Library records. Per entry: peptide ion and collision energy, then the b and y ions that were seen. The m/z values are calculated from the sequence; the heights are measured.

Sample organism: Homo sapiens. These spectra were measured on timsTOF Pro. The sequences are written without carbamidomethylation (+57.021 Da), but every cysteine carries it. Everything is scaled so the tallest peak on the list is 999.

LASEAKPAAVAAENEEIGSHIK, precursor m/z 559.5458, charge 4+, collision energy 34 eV
420.235 794 b9++
505.287 999 b11++
541.309 475 y5
600.335 602 b6
654.393 510 y6
783.436 694 y7
839.462 290 b9
912.479 184 y8
938.531 446 b10
1026.521 567 y9

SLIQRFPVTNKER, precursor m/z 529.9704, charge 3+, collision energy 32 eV
421.748 707 b7++
432.257 264 y3
495.772 424 y8++
546.299 618 y4
573.823 603 y9++
598.367 462 b5
637.852 999 y10++
647.347 443 y5
694.394 358 y11++
745.436 316 b6
746.416 108 y6
750.936 349 y12++
842.488 457 b7
843.468 122 y7
990.537 231 y8

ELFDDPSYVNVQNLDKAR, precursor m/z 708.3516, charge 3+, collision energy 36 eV
243.134 123 b2
489.278 290 y4
529.291 491 y9++
578.825 614 y10++
602.362 402 y5
660.357 452 y11++
703.873 625 y12++
716.405 368 y6
752.399 586 y13++
809.913 385 y14++
844.464 391 y7
867.426 999 y15++
940.961 586 y16++
943.532 340 y8
1057.575 50 y9
1156.643 234 y10

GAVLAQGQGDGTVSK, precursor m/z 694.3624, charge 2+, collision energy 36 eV
228.134 848 b3
412.255 999 b5
491.282 820 y5
540.314 952 b6
606.309 999 y6
663.331 641 y7
791.389 820 y8
848.411 820 y9
976.469 613 y10
1047.506 575 y11

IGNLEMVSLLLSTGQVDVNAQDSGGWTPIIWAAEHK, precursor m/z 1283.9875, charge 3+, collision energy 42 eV
398.240 614 b4
527.282 666 b5
658.323 489 b6
757.391 500 b7
844.423 999 b8
933.960 801 y17++
957.507 635 b9
1165.636 270 y10
1183.676 458 b11
1334.144 208 y25++
1547.286 759 y29++

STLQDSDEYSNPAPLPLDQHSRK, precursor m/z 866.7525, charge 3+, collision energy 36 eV
527.305 239 y4
547.309 77 y9++
595.836 999 y10++
679.881 700 y12++
770.390 179 y6
780.418 563 y14++
926.471 77 y16++
1027.500 819 y18++
1085.014 615 y19++
1126.453 384 b10
1149.043 171 y20++
1190.664 393 y10
1205.585 307 y21++

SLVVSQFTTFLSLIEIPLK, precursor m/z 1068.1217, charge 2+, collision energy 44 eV
357.250 213 y3
399.260 850 b4
599.376 584 y5
712.460 935 y6
825.544 957 y7
912.576 999 y8
1521.893 340 y13

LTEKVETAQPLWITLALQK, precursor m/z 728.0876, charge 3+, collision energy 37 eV
673.424 742 y6
700.388 328 b6
786.508 956 y7
872.472 956 b8
972.588 999 y8
1000.531 385 b9
1097.584 599 b10

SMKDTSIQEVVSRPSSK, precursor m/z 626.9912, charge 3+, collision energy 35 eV
418.230 639 y4
563.249 999 b5
650.281 972 b6
661.363 486 y6
760.431 657 y7
763.365 486 b7
766.899 855 y14++
830.947 810 y15++
859.500 882 y8
891.424 648 b8
988.542 468 y9
1020.467 693 b9
1116.601 531 y10

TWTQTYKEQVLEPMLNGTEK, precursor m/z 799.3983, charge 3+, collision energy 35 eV
288.134 921 b2
434.225 695 y4
445.226 999 y8++
566.289 773 y10++
583.777 990 b9++
661.352 599 y6
689.854 791 b11++
754.375 695 b12++
781.352 478 b6
792.392 895 y7
889.445 721 y8
889.953 791 y15++
909.446 704 b7
940.477 886 y16++
1004.506 956 y17++
1018.487 964 y9
1055.030 634 y18++
1131.571 912 y10
1166.548 313 b9
1265.616 165 b10
1507.743 565 b12

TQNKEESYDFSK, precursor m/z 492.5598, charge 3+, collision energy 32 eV
373.671 90 y6++
381.213 999 y3
472.251 350 b4
496.240 839 y4
601.294 519 b5
1004.421 859 y8
1374.617 90 y11